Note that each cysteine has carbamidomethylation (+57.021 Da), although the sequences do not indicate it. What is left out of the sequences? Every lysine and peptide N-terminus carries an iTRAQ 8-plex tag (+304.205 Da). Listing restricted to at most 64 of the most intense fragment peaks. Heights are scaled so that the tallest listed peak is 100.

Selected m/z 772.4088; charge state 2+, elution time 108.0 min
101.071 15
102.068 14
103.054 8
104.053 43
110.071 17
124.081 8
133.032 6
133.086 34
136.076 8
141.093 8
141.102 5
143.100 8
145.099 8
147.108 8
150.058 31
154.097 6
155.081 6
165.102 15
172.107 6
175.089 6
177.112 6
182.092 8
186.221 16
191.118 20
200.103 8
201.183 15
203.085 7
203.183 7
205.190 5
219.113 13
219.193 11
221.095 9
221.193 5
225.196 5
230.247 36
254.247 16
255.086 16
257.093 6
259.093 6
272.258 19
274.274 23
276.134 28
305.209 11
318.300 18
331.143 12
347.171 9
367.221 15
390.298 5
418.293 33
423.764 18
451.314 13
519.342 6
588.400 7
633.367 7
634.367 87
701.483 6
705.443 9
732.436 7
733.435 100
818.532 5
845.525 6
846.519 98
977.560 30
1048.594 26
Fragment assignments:
150.058 → y1+
221.095 → y2+
418.293 → b1+
519.342 → b2+
634.367 → b3+
733.435 → b4+
846.519 → b5+
977.560 → b6+
1048.594 → b7+
203.085 → y2-H2O+
331.143 → y3-H2O+
390.298 → a1+
705.443 → a4+
172.107 → int(QA-CO)
191.118 → int(AF-CO)
200.103 → int(QA)
219.113 → int(AF)
276.134 → int(FQ)
347.171 → int(AFQ)
101.071 → Imm-Q
104.053 → Imm-M
305.209 → whole tag
Possible peptides:
* ITDVIMAFQAM [very high]
Elemental formula: C62[13C]7H114N15[15N]O19S2 | Calculated mass: 1542.8093 Da | Precursor mass error: -4.0 ppm | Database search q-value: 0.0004 | Species: Homo sapiens | Observed mass: 1542.803 Da | Order taken from the database: F8-Q9

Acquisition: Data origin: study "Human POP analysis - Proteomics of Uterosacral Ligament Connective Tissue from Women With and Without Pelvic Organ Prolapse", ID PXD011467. The specimen is from Homo sapiens. Sample conditions: material: uterosacral ligament connective tissue. Digestion was done with trypsin. Data acquired on Q Exactive.